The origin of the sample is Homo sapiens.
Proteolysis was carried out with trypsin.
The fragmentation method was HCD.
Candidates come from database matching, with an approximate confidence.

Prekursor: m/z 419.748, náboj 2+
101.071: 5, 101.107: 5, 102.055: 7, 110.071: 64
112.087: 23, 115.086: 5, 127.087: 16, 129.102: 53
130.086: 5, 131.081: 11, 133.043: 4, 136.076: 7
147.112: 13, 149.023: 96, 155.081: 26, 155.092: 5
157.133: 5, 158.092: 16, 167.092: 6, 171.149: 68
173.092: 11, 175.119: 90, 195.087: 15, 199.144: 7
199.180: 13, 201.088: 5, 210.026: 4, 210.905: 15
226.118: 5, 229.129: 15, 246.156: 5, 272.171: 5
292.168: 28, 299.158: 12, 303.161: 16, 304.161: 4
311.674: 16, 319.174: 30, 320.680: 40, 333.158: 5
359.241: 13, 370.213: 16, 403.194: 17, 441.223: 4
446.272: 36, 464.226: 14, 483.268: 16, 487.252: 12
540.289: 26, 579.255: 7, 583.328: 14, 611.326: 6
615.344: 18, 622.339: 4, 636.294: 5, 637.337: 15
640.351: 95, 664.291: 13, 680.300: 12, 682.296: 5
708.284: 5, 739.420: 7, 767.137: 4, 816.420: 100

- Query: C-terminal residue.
  R = arginine.

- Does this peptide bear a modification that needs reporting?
  No reportable modification.

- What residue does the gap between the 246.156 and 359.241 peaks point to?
  The peaks are 113.085 apart, matching leucine or isoleucine (L/I) with residue mass 113.084.

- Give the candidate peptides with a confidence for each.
  VVGHSIAR (very strong, 99%)

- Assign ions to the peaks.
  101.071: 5 ?, 101.107: 5 ?, 102.055: 7 ?, 110.071: 64 imm. H
112.087: 23 imm. R-NH3, 115.086: 5 ?, 127.087: 16 ?, 129.102: 53 ?
130.086: 5 ?, 131.081: 11 ?, 133.043: 4 ?, 136.076: 7 ?
147.112: 13 ?, 149.023: 96 ?, 155.081: 26 ?, 155.092: 5 ?
157.133: 5 ?, 158.092: 16 y1-NH3, 167.092: 6 internal-GH-CO, 171.149: 68 a2
173.092: 11 ?, 175.119: 90 y1, 195.087: 15 internal-GH, 199.144: 7 b2
199.180: 13 ?, 201.088: 5 ?, 210.026: 4 ?, 210.905: 15 ?
226.118: 5 ?, 229.129: 15 y2-NH3, 246.156: 5 y2, 272.171: 5 ?
292.168: 28 y5++, 299.158: 12 ?, 303.161: 16 ?, 304.161: 4 ?
311.674: 16 y6-H2O++, 319.174: 30 ?, 320.680: 40 y6++, 333.158: 5 ?
359.241: 13 y3, 370.213: 16 y7++, 403.194: 17 ?, 441.223: 4 ?
446.272: 36 y4, 464.226: 14 ?, 483.268: 16 ?, 487.252: 12 ?
540.289: 26 ?, 579.255: 7 ?, 583.328: 14 y5, 611.326: 6 ?
615.344: 18 ?, 622.339: 4 y6-H2O, 636.294: 5 ?, 637.337: 15 ?
640.351: 95 y6, 664.291: 13 ?, 680.300: 12 ?, 682.296: 5 ?
708.284: 5 ?, 739.420: 7 y7, 767.137: 4 ?, 816.420: 100 ?

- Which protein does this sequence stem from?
  Endothelial lipase (LIPG, Q9Y5X9), residues 140 to 147.